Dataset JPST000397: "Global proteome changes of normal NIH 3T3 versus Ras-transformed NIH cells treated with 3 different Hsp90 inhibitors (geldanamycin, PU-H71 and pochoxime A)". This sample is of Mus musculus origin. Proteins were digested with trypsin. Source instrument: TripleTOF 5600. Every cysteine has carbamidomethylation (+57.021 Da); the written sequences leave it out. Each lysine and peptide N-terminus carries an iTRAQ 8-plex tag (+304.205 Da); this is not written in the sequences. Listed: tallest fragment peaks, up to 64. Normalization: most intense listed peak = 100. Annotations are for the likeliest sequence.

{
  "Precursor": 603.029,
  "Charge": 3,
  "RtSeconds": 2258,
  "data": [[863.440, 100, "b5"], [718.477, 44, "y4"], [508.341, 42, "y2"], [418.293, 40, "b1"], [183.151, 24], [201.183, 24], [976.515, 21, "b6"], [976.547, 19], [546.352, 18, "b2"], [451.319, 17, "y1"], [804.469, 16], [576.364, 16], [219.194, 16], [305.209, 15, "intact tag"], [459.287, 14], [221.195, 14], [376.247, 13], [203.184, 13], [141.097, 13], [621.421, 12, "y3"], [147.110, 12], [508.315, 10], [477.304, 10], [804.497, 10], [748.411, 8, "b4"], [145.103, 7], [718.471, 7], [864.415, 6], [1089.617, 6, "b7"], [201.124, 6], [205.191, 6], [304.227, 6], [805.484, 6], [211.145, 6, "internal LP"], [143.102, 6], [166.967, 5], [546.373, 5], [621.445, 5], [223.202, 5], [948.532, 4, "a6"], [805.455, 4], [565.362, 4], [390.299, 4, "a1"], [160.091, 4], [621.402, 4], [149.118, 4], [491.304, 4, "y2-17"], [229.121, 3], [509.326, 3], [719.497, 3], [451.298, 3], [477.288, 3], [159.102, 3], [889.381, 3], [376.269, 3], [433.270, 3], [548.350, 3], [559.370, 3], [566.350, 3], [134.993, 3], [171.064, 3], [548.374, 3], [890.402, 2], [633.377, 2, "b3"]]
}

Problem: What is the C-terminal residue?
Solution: K, lysine.

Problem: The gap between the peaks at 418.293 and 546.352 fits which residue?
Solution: The observed gap, 128.059, agrees with the residue mass of glutamine (Q), 128.059.

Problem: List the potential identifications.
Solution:
* LQSDDILPLGK: very strong